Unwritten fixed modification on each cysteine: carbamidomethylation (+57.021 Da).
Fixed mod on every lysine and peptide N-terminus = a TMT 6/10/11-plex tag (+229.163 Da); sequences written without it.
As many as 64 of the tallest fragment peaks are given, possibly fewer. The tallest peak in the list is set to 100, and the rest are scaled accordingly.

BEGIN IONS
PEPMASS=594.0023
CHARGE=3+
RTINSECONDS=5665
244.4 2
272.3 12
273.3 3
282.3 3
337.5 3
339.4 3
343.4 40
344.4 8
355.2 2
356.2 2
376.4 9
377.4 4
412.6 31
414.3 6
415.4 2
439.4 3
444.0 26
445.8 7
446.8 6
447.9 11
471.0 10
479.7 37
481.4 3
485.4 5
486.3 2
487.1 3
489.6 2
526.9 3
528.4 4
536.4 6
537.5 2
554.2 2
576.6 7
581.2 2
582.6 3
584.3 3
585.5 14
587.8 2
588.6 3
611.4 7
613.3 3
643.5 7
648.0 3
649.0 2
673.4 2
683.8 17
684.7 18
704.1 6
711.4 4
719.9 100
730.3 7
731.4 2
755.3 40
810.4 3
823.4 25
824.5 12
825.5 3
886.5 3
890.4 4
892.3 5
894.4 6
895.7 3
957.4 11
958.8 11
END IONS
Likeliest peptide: VSVQNEAPLQAAAPR [almost certain]
Modified residues: only the fixed ones
Formula: C74[13C]4H131N22[15N]O24
Error: +0.5 ppm
Explained intensity: 64%
Backbone bonds with an ion: 8 of 14
Source protein: Cadherin-15 (Cdh15, P33146)
Location: 339-353
Measured neutral mass: 1778.985 Da
Residues the ladder does not order: V1-Q4, N5-E6, P8-L9, P14-R15
Peak identities: 272.3 is y2+ | 343.4 is y3+ | 412.6 is y8++ | 414.3 is y4+ | 444.0 is b6++ | 447.9 is y9++ | 479.7 is b7++ | 485.4 is y5+ | 613.3 is y6+ | 643.5 is b4+ | 683.8 is b11++ | 719.9 is b12++ | 755.3 is b13++ | 823.4 is y8+ | 824.5 is y8+ isotope | 886.5 is b6+ | 957.4 is b7+

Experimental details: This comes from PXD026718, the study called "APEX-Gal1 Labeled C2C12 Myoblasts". The specimen is from Mus musculus. Sample conditions: strain: C2C12; material: myoblast cells; treatment: APEX-galectin-1 proximity labeling; extract: streptavidin enrichment of biotinylated proteins. The digest was prepared with trypsin. Acquisition details: instrument Orbitrap Fusion, fragmentation CID. MS2 resolution: low (0.5 m/z tolerance).